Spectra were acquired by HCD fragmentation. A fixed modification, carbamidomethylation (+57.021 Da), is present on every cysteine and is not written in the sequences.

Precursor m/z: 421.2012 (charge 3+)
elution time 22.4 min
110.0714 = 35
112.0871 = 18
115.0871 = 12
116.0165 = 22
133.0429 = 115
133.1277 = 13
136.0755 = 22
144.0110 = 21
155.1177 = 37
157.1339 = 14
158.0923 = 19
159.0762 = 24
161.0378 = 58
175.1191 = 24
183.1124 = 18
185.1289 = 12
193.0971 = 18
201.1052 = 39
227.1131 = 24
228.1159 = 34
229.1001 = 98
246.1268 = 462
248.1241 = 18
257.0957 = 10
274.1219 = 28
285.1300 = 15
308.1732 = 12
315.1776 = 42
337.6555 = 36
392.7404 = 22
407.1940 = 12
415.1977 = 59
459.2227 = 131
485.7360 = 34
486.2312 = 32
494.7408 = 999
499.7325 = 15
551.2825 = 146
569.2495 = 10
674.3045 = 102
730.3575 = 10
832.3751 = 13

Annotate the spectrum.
{"y1": 175.1191, "y6": 674.3045, "y6++": 337.6555, "y8++": 459.2227, "y9++": 494.7408, "y10++": 551.2825, "b2": 274.1219, "y1-NH3": 158.0923, "y7-NH3++": 407.1940, "y9-H2O++": 485.7360, "y9-NH3++": 486.2312, "a1": 133.0429, "a2": 246.1268, "precursor-H2O+++": 415.1977, "int IA-CO": 157.1339, "int AS": 159.0762, "int IA": 185.1289, "int ASR": 315.1776, "imm R-NH3": 112.0871}

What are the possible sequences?
* CIASRPGQCGR	very high, 99%

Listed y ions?
y1, y6, y8, y9 and y10.

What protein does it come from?
Small ribosomal subunit protein eS8 (RPS8, P62241), residues 174 to 184.

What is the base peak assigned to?
Assignment for m/z 494.7408: y9++, i.e. the last 9 residues (ASRPGQCGR), charge 2+.

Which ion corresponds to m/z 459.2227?
m/z 459.2227 represents y8++, namely the last 8 residues (SRPGQCGR), charge 2+.